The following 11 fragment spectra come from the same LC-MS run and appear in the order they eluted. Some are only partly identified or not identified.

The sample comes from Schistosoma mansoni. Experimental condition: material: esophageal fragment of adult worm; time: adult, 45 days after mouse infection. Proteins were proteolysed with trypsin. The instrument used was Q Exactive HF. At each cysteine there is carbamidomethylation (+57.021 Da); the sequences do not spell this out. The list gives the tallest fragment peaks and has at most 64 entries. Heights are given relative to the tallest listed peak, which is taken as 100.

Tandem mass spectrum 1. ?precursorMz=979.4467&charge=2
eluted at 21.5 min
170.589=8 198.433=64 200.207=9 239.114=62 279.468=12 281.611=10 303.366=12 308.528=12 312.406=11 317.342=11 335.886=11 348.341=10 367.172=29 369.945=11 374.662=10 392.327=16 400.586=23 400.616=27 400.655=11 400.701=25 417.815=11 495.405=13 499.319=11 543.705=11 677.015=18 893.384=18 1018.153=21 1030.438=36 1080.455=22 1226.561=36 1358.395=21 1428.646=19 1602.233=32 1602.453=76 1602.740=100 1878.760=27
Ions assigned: b2 239.11, b3 367.17, y8 893.38, y9 1030.44, y11 1226.56, y13 1428.65
First choice: THQYTTPVHGEQTDESK (prob. 90%)

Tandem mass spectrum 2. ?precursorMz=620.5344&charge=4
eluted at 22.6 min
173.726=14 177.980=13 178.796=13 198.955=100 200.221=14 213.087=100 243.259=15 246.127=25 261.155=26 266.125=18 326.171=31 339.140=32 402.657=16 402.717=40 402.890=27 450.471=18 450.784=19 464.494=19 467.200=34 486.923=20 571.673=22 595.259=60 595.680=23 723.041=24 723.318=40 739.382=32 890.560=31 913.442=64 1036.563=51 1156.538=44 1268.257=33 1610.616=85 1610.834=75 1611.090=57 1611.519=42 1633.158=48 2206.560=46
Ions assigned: y2 261.16, int. PDI 326.17, b3 339.14, b4 467.20, b5 595.26, b6 723.32, y6 739.38, y8 913.44, y10 1156.54
First choice: SNHQQQPDISSTDQSSNNHLNK (prob. 90%)

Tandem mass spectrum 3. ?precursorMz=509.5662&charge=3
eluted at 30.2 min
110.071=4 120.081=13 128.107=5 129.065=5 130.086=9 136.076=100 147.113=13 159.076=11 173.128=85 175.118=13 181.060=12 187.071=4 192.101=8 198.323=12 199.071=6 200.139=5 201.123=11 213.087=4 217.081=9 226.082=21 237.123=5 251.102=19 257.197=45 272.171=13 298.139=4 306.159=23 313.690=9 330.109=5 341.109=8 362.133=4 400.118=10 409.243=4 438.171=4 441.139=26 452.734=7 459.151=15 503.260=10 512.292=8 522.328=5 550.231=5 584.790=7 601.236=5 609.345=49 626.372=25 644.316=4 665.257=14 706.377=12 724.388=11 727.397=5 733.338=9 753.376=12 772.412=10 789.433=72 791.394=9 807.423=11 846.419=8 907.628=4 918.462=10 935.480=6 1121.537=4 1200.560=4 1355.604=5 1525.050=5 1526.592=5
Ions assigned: immonium Y 136.08, y1 175.12, b2-H2O 226.08, y2 272.17, y5^2 313.69, b3-H2O 341.11, y7^2 452.73, y8^2 503.26, y4-NH3 512.29, y9^2 584.79, y5-NH3 609.35, y5 626.37, y6-NH3 772.41, y6 789.43
First choice: ENDYTDYPTRPR (prob. 99%)

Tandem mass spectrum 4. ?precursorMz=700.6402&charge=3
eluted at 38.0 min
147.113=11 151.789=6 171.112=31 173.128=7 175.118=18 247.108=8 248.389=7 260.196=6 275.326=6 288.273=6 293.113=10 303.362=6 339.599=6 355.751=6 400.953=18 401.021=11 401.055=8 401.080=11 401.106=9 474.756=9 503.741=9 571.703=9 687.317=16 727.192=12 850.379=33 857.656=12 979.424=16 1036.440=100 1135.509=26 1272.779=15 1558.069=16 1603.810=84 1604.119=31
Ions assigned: b2 171.11, y1 175.12, int. M[Oxidation]V 247.11, int. EY 293.11, y6 687.32, y7 850.38, y8 979.42, y9 1036.44, y10 1135.51
First choice: VAAENADFM[Oxidation]VGEYSNSSHR (prob. 90%)

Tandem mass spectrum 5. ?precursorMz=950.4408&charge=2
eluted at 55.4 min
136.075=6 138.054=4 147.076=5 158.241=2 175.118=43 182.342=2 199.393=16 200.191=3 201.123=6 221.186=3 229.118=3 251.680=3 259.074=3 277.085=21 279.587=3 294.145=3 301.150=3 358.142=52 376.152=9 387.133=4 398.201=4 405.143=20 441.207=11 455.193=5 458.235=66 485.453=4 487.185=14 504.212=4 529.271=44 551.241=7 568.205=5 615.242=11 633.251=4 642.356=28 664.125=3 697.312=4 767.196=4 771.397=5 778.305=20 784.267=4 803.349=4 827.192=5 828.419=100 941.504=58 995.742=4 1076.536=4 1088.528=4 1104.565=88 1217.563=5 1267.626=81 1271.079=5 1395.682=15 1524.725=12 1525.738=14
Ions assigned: immonium Y 136.08, y1 175.12, a2 201.12, b2 229.12, int. M[Oxidation]E-H2O 259.07, int. M[Oxidation]E 277.09, b3-H2O 358.14, b3 376.15, int. M[Oxidation]EQ-H2O 387.13, int. M[Oxidation]EQ 405.14, y4-NH3 441.21, int. QYY 455.19, y4 458.24, b4-H2O 487.19, int. VM[Oxidation]EQ 504.21, y5 529.27, int. M[Oxidation]EQY 568.21, b5-H2O 615.24, b5 633.25, y6 642.36, y7 771.40, b6-H2O 778.31, y8 828.42, y9 941.50, y10 1104.57, y11 1267.63, y12 1395.68, y13 1524.73, y13 M+1 1525.74
First choice: EVM[Oxidation]EQYYIGEIAPADR (prob. 99%)

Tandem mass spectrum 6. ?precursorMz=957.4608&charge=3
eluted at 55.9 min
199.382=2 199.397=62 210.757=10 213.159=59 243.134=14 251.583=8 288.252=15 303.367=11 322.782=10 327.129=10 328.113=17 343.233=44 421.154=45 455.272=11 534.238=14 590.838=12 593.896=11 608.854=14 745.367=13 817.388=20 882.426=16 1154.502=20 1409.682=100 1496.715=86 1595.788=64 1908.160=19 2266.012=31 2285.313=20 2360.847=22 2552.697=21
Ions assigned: b2 213.16, int. IE 243.13, y3 343.23, int. PYC 421.15, int. PYCI 534.24, y7 745.37, y8 882.43, y13 1409.68, y14 1496.72, y15 1595.79
First choice: VIETDPSPYCIVSPDTTIHTEGDPVK (prob. 90%)

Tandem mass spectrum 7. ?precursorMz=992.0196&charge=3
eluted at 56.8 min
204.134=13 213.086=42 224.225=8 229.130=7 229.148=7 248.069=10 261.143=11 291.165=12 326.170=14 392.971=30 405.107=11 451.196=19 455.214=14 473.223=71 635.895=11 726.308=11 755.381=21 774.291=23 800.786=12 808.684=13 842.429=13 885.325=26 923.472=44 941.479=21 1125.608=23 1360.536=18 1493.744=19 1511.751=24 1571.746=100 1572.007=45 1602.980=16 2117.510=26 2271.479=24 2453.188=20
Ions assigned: y2 204.13, a2 248.07, y3 291.17, b3 405.11, y4 451.20, y6 774.29, y7-NH3 885.33, y11 1360.54
First choice: CDECEEGYFNYM[Oxidation]GQCLQCYCSGK (prob. 90%)
Probable second peptide in the scan: IHAQYAASVLAGQSNPDIE (2+, m/z 992.49): y2 261.14, y4 473.22, b7 755.38, b9 941.48, b11 1125.61, b15 1511.75

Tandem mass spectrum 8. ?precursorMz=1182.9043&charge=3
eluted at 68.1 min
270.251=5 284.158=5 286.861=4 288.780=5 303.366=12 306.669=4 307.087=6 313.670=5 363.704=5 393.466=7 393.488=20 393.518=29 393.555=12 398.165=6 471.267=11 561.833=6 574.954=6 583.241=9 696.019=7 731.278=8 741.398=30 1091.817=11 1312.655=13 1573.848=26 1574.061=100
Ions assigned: b4 398.17, y4 471.27, b6 583.24, y7 741.40, y13 1312.66
First choice: [Gln->pyro-Glu]-QASQANPVDSSAENQSQPSVLISGDVNVGVNPAQR (prob. 60%)

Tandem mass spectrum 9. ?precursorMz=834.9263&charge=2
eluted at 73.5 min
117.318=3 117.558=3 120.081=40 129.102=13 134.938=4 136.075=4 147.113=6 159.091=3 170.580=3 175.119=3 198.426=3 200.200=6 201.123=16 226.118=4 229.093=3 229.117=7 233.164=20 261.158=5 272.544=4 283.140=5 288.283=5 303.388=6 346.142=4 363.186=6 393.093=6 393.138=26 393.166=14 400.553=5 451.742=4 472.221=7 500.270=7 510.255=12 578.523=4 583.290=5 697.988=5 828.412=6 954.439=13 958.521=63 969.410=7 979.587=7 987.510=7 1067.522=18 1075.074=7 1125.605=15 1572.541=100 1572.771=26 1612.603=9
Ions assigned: immonium F 120.08, y1-H2O 129.10, y1 147.11, a2 233.16, b2 261.16, y3 363.19, b4-NH3 472.22, y4 510.26, y8 954.44, y9 1067.52
First choice: FINNLLDETVFSEK (prob. 90%)

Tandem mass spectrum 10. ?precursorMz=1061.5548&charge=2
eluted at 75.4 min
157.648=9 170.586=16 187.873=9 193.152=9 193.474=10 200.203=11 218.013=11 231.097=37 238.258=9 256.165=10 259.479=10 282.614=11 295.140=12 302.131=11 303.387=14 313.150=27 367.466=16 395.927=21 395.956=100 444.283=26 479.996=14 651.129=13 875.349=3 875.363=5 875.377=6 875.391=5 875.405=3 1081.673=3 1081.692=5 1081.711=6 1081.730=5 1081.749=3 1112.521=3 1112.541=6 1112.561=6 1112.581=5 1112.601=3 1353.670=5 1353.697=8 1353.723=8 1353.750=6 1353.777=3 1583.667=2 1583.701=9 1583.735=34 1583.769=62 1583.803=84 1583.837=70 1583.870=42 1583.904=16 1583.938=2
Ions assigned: b2 231.10, y4 444.28, y10 1112.56, y12 1353.70
First choice: TEIPNTLIQADFTSFPSIK (prob. 60%)

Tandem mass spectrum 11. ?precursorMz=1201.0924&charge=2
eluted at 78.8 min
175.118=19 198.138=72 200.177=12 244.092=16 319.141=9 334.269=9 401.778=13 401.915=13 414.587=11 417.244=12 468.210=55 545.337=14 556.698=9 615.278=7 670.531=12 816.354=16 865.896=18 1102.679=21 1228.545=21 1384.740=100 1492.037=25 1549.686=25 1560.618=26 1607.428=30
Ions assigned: y1 175.12, y3 417.24, b4 468.21, y4 545.34, b5 615.28, y12 1384.74
First choice: [Gln->pyro-Glu]-QLNEFCEIGANLIQQDKLER (prob. 90%)